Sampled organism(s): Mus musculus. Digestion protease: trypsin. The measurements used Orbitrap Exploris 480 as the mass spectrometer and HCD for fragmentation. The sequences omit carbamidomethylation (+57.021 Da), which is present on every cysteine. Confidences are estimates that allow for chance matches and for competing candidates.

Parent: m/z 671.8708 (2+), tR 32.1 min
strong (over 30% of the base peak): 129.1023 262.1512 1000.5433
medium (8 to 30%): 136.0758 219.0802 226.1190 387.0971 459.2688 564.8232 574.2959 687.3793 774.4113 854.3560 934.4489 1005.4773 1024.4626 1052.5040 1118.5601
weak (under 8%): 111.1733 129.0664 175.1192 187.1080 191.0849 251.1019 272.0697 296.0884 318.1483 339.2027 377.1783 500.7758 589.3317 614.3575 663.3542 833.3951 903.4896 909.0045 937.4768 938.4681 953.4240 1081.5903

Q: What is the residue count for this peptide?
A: 12 residues long.

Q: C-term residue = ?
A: It is arginine (R).

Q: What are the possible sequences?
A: DVKPSNILVN[Deamidated]SR
Confidence: near certain, 99%

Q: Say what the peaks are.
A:
y1 175.12
a2 187.11
y2 262.15
y3 377.18
y9(2+) 500.78
y10(2+) 564.82
y5 589.33
y11(2+) 614.36
p-17(2+) 663.35
y8 903.49
y9 1000.54
b10 1081.59

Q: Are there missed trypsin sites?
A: There are none.

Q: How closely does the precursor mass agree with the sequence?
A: +1.4 ppm, based on a calculated m/z of 671.8699.